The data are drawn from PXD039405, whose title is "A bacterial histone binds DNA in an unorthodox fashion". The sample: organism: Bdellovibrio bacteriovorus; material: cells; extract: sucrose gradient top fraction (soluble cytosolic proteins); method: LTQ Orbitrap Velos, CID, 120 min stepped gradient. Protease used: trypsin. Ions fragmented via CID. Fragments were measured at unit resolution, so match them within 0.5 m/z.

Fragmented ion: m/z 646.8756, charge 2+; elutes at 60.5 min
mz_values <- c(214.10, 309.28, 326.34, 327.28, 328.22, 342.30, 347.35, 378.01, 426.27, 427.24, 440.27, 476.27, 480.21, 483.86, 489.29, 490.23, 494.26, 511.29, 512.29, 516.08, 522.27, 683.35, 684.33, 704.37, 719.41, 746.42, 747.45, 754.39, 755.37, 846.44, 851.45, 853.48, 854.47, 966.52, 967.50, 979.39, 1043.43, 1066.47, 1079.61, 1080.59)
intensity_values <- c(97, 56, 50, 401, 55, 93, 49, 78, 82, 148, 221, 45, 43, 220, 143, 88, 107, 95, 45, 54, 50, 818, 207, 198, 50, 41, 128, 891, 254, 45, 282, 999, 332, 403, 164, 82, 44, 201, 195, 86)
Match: NVLIVAHGNSLR
Confidence: 99%
Formula: C56H97N19O16; Calculated monoisotopic mass: 1291.7361 Da; Intensity explained: 79%; Bonds covered: 7 of 11; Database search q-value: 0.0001; From protein: 2,3-bisphosphoglycerate-dependent phosphoglycerate mutase (gpmA, Q6MJP3); Protein's organism: Bdellovibrio bacteriovorus; Precursor neutral mass: 1291.737 Da; Order not shown by the fragments: N1-V2, N9-R12
Ions assigned:
y(4)+: 489.29
y(6)+: 683.35
y(6)++: 342.30
y(7)+: 754.39
y(8)+: 853.48
y(8)++: 427.24
y(9)+: 966.52
y(9)++: 483.86
y(10)+: 1079.61
b(2)+: 214.10
b(3)+: 327.28
b(4)+: 440.27
b(7)+: 747.45
b(3)-H2O+: 309.28
b(5)-NH3+: 522.27
a(5)+: 511.29
a(7)+: 719.41
y(6)+ isotope: 684.33
y(7)+ isotope: 755.37
y(8)+ isotope: 854.47
y(9)+ isotope: 967.50
y(10)+ isotope: 1080.59